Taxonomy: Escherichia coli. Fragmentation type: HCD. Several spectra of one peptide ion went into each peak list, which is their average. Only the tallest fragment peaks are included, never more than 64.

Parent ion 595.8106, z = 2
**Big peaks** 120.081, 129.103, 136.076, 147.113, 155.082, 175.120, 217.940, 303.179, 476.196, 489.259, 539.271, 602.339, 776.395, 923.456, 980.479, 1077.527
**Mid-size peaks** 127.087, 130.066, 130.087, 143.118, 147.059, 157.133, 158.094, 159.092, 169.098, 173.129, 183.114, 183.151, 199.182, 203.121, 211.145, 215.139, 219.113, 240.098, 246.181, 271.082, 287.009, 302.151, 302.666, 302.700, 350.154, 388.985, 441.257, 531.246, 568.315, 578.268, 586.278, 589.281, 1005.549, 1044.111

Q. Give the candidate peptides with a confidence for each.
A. {"IPGFM(+43.01)LWGAR": "near certain"}

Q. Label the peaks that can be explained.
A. 120.081: immonium F; 127.087: internal PG-28; 155.082: internal PG; 158.094: y1-17; 159.092: immonium W; 175.120: y1; 183.151: a2; 211.145: b2; 302.151: internal PGF; 303.179: y3; 476.196: internal PGFM(+43.01); 489.259: y4; 531.246: internal M(+43.01)LWG; 539.271: y9(2+); 589.281: b5; 602.339: y5; 776.395: y6; 923.456: y7; 980.479: y8; 1077.527: y9

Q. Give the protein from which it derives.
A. Fe(3+) dicitrate transport protein FecA (fecA, P13036), residues 711 to 720.

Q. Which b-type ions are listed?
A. b2 and b5.